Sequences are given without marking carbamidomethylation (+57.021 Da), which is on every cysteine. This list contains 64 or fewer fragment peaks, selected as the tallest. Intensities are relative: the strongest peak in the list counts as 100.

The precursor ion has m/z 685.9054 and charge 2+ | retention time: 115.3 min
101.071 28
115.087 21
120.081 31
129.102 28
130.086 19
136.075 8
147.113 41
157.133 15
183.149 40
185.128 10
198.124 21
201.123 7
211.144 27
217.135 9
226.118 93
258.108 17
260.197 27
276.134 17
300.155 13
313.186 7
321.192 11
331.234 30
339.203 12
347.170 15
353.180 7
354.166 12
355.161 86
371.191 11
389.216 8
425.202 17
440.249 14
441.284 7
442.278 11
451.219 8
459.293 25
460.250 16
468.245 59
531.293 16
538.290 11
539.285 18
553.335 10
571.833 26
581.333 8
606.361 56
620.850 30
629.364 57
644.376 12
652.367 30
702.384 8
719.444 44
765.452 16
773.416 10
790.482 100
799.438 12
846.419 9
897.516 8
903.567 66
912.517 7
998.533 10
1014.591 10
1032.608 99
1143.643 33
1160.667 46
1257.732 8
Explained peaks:
| m/z | ion |
|---|---|
| 147.113 | y(1) +K |
| 260.197 | y(2) +L |
| 331.234 | y(3) +A |
| 459.293 | y(4) +Q |
| 606.361 | y(5) +F |
| 719.444 | y(6) +L |
| 790.482 | y(7) +A |
| 903.567 | y(8) +I |
| 1032.608 | y(9) +E |
| 1160.667 | y(10) +Q |
| 629.364 | y(11)++ +P |
| 211.144 | b(2) +LP |
| 339.203 | b(3) +Q |
| 468.245 | b(4) +E |
| 581.333 | b(5) +I |
| 652.367 | b(6) +A |
| 765.452 | b(7) +L |
| 912.517 | b(8) +F |
| 129.102 | y(1)-H2O |
| 130.086 | y(1)-NH3 |
| 441.284 | y(4)-H2O |
| 1014.591 | y(9)-H2O |
| 1143.643 | y(10)-NH3 |
| 571.833 | y(10)-H2O++ |
| 620.850 | y(11)-NH3++ |
| 321.192 | b(3)-H2O |
| 451.219 | b(4)-NH3 |
| 183.149 | a(2) |
| 440.249 | a(4) |
| 553.335 | a(5) |
| 157.133 | int(IA-CO) |
| 185.128 | int(IA) |
| 198.124 | int(PQ-CO) |
| 226.118 | int(PQ) |
| 258.108 | int(QE) |
| 276.134 | int(FQ) |
| 313.186 | int(QAL) |
| 347.170 | int(FQA) |
| 353.180 | int(QEI-H2O) |
| 355.161 | int(PQE) |
| 371.191 | int(QEI) |
| 389.216 | int(LFQ) |
| 539.285 | int(PQEIA) |
| 101.071 | Imm-Q |
| 120.081 | Imm-F |
Peptide call: LPQEIALFQALK
Match probability: 0.99
Not ruled out: n/a
Modified residues: none | Cleavages seen: 11 of 11 | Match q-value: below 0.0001 | Protein match: Glycine--tRNA ligase beta subunit (glyS, A0AAI8MLD1) | Protein positions: 618-629 | Order not fixed by the main ion series: none

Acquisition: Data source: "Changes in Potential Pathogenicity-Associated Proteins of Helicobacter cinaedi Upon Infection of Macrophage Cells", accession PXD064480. The sample originates from Helicobacter cinaedi CCUG 18818 = ATCC BAA-847. Conditions of this sample: strain: ATCC BAA-847. Proteolytic enzyme: trypsin. Spectra were acquired on Q Exactive HF.